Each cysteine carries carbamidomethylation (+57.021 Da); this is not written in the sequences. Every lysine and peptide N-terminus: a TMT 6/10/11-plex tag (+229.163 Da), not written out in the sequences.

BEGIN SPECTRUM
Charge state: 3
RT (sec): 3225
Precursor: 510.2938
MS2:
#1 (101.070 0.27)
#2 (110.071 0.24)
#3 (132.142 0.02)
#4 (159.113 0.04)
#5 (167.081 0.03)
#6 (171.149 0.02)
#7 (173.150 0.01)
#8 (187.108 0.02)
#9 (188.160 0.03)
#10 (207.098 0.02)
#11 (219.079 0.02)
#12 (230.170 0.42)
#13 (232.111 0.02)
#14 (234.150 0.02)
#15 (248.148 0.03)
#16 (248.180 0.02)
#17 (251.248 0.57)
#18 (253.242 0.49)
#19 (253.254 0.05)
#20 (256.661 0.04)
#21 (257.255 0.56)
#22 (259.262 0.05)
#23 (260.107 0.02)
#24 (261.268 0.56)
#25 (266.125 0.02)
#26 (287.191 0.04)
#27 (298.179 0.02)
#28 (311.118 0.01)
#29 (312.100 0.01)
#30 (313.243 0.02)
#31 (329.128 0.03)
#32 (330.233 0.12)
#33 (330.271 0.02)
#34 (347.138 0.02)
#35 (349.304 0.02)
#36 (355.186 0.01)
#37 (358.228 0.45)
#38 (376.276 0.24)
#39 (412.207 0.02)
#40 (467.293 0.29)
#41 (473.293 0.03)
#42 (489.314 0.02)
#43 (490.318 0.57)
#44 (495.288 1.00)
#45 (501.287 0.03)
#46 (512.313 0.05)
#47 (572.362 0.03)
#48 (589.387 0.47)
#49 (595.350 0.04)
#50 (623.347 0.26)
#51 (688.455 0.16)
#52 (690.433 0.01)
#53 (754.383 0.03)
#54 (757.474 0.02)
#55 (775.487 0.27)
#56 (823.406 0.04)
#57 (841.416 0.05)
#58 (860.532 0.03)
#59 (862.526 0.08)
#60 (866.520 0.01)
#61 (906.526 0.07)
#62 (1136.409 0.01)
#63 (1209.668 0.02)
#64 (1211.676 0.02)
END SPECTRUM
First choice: GAHQMSVVNK (0.99)
Modified residues: only the fixed ones; Error: -0.1 ppm; Share of listed intensity explained: 65%; Backbone bonds with an ion: 9 of 9; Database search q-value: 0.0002; Source protein: Actin-interacting protein 1 (MGAL_10B076930, A0A8B6HDB4); Protein's organism: Mytilus galloprovincialis; Neutral mass: 1527.860 Da
Peaks accounted for: 101.070 immonium Q, 110.071 immonium H, 159.113 int SV-28, 187.108 int SV, 219.079 int MS, 230.170 cleaved tag, 232.111 int QM-28, 248.148 b3^2+, 260.107 int QM, 266.125 int HQ, 287.191 b1, 329.128 int QMS-18, 330.233 a2, 347.138 int QMS, 358.228 b2, 376.276 y1, 412.207 b6-18^2+, 467.293 a3, 473.293 y2-17, 490.318 y2, 495.288 b3, 572.362 y3-17, 589.387 y3, 595.350 a4, 623.347 b4, 688.455 y4, 754.383 b5, 757.474 y5-18, 775.487 y5, 823.406 b6-18, 841.416 b6, 906.526 y6

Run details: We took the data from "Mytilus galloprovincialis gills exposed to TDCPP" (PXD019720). Sample source (organism): Mytilus galloprovincialis. Sample details: run type: fraction series; material: gills; mixed conditions: control, solvent control (acetone) and TDCPP 10 µg/L at 7 and 28 days; extract: high pH reversed-phase peptide fraction; fraction: fraction 6. The protease used was trypsin. Measured on LTQ Orbitrap Elite.